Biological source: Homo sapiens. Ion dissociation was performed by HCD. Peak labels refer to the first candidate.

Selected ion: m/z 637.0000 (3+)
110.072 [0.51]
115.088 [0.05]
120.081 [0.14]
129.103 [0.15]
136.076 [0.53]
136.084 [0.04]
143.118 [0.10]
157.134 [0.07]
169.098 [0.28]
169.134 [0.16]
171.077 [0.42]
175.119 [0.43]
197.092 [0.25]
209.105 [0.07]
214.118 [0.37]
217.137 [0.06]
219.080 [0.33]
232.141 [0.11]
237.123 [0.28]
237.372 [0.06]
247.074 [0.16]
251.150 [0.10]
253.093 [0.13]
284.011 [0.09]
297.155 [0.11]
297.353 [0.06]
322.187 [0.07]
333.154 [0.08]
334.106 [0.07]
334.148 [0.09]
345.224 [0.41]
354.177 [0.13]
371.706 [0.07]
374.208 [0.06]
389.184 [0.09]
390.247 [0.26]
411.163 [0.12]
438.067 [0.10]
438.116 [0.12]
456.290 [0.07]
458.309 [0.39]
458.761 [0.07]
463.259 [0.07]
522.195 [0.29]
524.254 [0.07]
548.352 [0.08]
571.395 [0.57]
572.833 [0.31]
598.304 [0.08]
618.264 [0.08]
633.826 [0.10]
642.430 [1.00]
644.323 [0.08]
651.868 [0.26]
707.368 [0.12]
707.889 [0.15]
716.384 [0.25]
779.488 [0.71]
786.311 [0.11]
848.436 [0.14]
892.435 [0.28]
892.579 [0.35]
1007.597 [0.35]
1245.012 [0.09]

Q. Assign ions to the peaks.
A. 642.430 -> y6; 779.488 -> y7; 571.395 -> y5; 136.076 -> Imm-Y; 110.072 -> Imm-H; 175.119 -> y1; 345.224 -> y3; 458.309 -> y4; 214.118 -> b2; 1007.597 -> y9; 892.579 -> y8; 572.833 -> y10^2+; 651.868 -> y12^2+; 390.247 -> y7^2+; 197.092 -> b2-NH3; 716.384 -> y13^2+; 848.436 -> y15^2+; 253.093 -> int(HD); 411.163 -> int(GTHD); 297.155 -> b3-H2O; 232.141 -> y2; 251.150 -> int(IH); 209.105 -> int(HA); 322.187 -> int(IHA)

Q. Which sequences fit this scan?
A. VNTYEGTHDIHALILGR
Probability: 0.99

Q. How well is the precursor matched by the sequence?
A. Since the calculated m/z is 637.0024, the error works out to -3.8 ppm.

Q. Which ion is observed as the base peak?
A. The peak at m/z 642.430 is assigned to y6, which represents the last 6 residues (ALILGR), charge 1+.

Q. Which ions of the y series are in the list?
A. y1, y2, y3, y4, y5, y6, y7, y8, y9, y10, y12, y13 and y15.

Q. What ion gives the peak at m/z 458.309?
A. The signal at m/z 458.309 is annotated y4: the last 4 residues (ILGR), charge 1+.